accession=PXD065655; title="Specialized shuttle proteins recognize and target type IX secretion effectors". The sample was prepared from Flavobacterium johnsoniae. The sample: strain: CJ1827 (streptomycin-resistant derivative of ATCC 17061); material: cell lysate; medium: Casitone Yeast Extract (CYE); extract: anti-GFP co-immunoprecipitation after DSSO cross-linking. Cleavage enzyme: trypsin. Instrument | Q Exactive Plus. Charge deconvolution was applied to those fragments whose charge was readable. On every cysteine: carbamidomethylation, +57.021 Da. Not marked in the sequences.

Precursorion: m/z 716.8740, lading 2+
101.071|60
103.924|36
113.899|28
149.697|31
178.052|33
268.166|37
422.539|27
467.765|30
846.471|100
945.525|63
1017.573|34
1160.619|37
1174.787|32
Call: SGQSQVS[+27.9949]VSLSGIR
Conf.: speculative
Next best: SGQSQVSVS[+27.9949]LSGIR, speculative; SGQSQVSVSLS[+27.9949]GIR, speculative
Same sequence; the site is what is uncertain.
Annotation, taking the likeliest candidate: 101.07: immonium Q | 846.47: y8+ | 945.53: y9+ | 1160.62: y11+